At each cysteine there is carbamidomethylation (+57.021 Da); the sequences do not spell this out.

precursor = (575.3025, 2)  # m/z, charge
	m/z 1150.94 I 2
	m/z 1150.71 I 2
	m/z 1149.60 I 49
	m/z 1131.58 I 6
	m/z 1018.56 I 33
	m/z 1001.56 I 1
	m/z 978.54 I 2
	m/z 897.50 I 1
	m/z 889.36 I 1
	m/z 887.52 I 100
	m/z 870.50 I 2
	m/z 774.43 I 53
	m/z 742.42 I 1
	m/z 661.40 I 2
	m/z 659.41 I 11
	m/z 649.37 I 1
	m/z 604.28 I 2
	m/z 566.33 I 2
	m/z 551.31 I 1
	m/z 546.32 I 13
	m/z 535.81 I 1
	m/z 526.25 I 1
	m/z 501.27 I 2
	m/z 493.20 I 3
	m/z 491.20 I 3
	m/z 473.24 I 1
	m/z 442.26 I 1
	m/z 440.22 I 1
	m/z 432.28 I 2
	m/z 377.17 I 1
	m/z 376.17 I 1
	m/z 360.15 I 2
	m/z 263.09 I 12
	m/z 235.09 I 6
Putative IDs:
1. MMLDLNK(hib)AK - 85%
PTMs: hydroxyisobutyrylation on K7; Formula: C49H88N12O15S2; Calculated monoisotopic mass: 1148.5934 Da; Bond coverage: 6 of 8; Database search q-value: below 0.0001; Protein match: Trifunctional enzyme subunit beta, mitochondrial (Hadhb, Q99JY0); Protein positions: 183-191; Organism: Mus musculus; Measured neutral mass: 1148.590 Da; Residues the ladder does not order: K7-K9
Labelled peaks:
mz,ion
432.28,y3
546.32,y4
659.41,y5
774.43,y6
887.52,y7
1018.56,y8
263.09,b2
376.17,b3
491.20,b4
604.28,b5
870.50,y7-17
501.27,y8-17(2+)
235.09,a2
1149.60,prec
473.24,internal MLDL

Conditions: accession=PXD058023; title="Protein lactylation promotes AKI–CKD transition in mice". The sample derives from Mus musculus. Conditions of this sample: material: kidney. The proteins underwent trypsin digestion. The peptides were measured on timsTOF Pro. Fragment m/z values are singly charged equivalents where a charge could be assigned, and as recorded otherwise.